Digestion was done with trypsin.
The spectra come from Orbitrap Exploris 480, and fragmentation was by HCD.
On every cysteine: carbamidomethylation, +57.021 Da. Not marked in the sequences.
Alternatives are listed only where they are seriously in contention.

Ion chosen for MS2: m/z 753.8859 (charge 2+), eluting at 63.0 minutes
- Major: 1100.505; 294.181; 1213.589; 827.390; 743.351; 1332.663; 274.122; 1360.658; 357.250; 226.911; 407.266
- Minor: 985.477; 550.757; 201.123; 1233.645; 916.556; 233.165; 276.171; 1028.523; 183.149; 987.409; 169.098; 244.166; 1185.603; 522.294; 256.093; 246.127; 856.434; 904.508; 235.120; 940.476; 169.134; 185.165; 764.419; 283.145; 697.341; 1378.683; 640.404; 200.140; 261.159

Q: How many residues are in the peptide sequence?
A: 12 residues.

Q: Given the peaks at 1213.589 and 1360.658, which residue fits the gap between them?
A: The step is 147.069; phenylalanine (F) has residue mass 147.068 and matches it.

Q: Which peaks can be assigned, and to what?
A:
  294.181 y2
  407.266 y3
  522.294 y4
  764.419 y6
  1233.645 y10
  697.341 y11++
  274.122 b2
  743.351 b6
  856.434 b7
  985.477 b8
  1100.505 b9
  550.757 b9++
  1213.589 b10
  1360.658 b11
  276.171 y2-H2O
  246.127 a2
  1332.663 a11
  233.165 internal-LF-CO
  261.159 internal-LF

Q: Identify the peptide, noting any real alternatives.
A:
  ICPRTDIEDLFK, 99%

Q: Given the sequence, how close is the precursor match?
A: A theoretical m/z of 753.8847 puts the error at +1.6 ppm.

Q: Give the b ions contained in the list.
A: b2, b6, b7, b8, b9, b10 and b11.

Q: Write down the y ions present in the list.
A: y2, y3, y4, y6, y10 and y11.